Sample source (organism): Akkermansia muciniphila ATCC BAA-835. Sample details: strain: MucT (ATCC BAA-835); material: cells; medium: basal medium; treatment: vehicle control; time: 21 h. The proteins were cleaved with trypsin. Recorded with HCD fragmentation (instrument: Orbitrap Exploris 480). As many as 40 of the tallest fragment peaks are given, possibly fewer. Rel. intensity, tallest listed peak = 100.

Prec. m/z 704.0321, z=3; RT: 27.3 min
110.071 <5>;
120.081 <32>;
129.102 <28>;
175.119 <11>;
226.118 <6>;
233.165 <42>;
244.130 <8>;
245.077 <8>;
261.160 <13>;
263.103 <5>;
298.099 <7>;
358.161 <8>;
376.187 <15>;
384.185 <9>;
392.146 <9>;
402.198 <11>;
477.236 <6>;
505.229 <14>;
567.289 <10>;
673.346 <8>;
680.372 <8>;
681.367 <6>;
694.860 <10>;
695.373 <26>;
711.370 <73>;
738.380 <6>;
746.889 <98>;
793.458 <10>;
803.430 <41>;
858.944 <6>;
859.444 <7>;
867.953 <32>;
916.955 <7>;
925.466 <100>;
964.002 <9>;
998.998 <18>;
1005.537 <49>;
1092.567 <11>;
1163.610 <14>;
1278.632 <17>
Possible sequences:
- LFDEIAPLC[+71.0371]AERKGGYTR	very low
Observed mass: 2109.074 Da
Peak identities:
immonium F: 120.081
y1: 175.119
a2: 233.165
int DE: 245.077
b2: 261.160
int FD: 263.103
int DEI: 358.161
b3: 376.187
int FDE: 392.146
a4: 477.236
b4: 505.229
y6: 681.367
y12^2: 711.370
y13-NH3^2: 738.380
y13^2: 746.889
y14^2: 803.430
y15-H2O^2: 858.944
y15-NH3^2: 859.444
y15^2: 867.953
y16-NH3^2: 916.955
y16^2: 925.466
y17^2: 998.998